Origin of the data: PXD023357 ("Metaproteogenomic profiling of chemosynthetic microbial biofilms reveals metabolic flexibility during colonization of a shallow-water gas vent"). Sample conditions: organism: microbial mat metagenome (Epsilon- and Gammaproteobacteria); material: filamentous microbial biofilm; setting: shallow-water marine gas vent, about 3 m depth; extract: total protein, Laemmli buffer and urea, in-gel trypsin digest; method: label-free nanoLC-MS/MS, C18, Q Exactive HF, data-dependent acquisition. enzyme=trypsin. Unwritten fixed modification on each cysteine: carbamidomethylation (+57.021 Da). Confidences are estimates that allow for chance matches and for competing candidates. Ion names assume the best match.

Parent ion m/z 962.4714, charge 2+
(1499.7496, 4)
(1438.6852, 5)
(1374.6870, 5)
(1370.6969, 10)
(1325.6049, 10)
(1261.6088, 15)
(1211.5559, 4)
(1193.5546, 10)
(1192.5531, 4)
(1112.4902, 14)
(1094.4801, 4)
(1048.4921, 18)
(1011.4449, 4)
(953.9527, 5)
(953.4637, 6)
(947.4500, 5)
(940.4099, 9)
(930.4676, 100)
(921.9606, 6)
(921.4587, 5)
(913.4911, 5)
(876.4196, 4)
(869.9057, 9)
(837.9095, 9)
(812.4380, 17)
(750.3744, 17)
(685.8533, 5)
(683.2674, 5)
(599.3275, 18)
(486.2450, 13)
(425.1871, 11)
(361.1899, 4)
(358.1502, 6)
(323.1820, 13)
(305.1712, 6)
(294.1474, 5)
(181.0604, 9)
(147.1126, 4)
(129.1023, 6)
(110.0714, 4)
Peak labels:
| m/z | ion |
|---|---|
| 110.07 | imm H |
| 129.10 | y(1)-H2O |
| 147.11 | y(1) |
| 294.15 | y(2) |
| 305.17 | b(3)-H2O |
| 323.18 | b(3) |
| 358.15 | internal-GHY |
| 361.19 | y(3)-CH4SO |
| 425.19 | y(3) |
| 486.25 | b(4) |
| 599.33 | b(5) |
| 683.27 | y(5) |
| 685.85 | b(13)(2+) |
| 750.37 | b(14)(2+) |
| 812.44 | b(7) |
| 837.91 | y(15)-CH4SO(2+) |
| 869.91 | y(15)(2+) |
| 913.49 | b(8) |
| 930.47 | precursor-CH4SO(2+) |
| 940.41 | y(8) |
| 947.45 | y(9)-CH4SO |
| 953.46 | precursor-H2O(2+) |
| 953.95 | precursor-NH3(2+) |
| 1011.44 | y(9) |
| 1048.49 | y(10)-CH4SO |
| 1094.48 | y(10)-H2O |
| 1112.49 | y(10) |
| 1193.55 | y(11)-H2O |
| 1211.56 | y(11) |
| 1261.61 | y(12)-CH4SO |
| 1325.60 | y(12) |
| 1370.70 | b(13) |
| 1374.69 | y(13)-CH4SO |
| 1438.69 | y(13) |
| 1499.75 | b(14) |
Putative IDs:
* KGHYLNVTAGTVEEMM(+15.99)K [95%]
Modifications: oxidation on M16 | Calculated mass: 1922.9230 Da | Error: +2.7 ppm | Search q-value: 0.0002 | Neutral mass: 1922.928 Da